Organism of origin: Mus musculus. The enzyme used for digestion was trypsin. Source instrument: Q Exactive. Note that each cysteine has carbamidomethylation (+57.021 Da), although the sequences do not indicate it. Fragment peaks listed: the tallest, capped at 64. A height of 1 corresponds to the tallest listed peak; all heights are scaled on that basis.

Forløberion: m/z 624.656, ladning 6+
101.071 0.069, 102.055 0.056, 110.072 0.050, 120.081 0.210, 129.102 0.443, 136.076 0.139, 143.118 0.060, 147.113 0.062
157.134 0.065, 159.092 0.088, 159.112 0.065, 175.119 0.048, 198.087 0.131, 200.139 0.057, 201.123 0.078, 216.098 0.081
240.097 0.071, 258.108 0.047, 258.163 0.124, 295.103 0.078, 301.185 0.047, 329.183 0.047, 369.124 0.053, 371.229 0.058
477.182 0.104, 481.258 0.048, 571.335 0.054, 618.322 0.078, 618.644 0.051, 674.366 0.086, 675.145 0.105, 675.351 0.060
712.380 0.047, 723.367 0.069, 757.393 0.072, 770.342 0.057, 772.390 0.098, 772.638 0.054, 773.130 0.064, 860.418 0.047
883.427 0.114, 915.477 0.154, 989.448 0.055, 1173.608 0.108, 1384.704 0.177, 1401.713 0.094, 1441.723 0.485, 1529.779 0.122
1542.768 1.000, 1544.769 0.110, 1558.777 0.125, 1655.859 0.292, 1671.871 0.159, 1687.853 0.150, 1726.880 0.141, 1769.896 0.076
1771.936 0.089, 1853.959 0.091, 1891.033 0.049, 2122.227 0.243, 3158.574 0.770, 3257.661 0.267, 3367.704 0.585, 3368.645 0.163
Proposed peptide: WVPEITHHCPKTPFLLVGTQIDLRDDPSTIEK, possible
Annotated peaks: [(147.113, "y1+"), (674.366, "y6+"), (1173.608, "y10+"), (1401.713, "y12+"), (1529.779, "y13+"), (1687.853, "y15+"), (129.102, "y1-H2O+"), (371.229, "y3-H2O+"), (1384.704, "y12-NH3+"), (1769.896, "y16-NH3+"), (1671.871, "y29-H2O++"), (258.163, "a2+"), (101.071, "Q immonium"), (102.055, "E immonium"), (110.072, "H immonium"), (120.081, "F immonium"), (159.092, "W immonium")]